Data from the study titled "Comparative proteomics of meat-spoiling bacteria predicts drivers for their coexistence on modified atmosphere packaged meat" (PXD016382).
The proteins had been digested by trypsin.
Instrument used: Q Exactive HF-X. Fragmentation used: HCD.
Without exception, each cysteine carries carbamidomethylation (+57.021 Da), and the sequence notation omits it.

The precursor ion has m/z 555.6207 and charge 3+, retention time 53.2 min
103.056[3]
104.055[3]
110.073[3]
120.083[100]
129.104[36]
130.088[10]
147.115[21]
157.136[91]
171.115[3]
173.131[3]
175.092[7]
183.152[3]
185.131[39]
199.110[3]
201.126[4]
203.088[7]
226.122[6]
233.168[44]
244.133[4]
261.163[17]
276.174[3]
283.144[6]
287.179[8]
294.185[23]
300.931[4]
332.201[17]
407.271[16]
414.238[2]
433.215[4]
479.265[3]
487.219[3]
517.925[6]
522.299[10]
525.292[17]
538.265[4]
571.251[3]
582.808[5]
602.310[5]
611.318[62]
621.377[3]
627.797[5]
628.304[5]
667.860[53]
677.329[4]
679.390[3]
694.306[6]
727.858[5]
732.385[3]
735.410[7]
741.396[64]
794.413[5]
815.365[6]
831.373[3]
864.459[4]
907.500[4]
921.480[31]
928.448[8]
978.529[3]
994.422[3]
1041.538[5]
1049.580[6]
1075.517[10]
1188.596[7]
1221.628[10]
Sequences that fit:
1. LPTVLFYHGWGSCK, 0.99
Calculated monoisotopic mass: 1663.8181 Da | Error: +13.3 ppm | Backbone bonds with an ion: 9 of 13 | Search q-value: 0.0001 | Stretches of unproven order: G9-C13
What each peak is: 147.115 y1 | 694.306 y6 | 831.373 y7 | 994.422 y8 | 571.251 y9(2+) | 627.797 y10(2+) | 677.329 y11(2+) | 727.858 y12(2+) | 517.925 y13(3+) | 129.104 y1-H2O | 130.088 y1-NH3 | 294.185 b3-H2O | 183.152 a2 | 110.073 immonium H | 120.083 immonium F | 628.304 y10(2+)+i
Likely interfering peptide: ALFLGDKGENVDLFK, 3+, precursor 555.97. Ions: 185.131 b2 | 332.201 b3 | 407.271 y3 | 522.299 y4 | 735.410 y6 | 864.459 y7 | 921.480 y8 | 1049.580 y9 | 1221.628 y11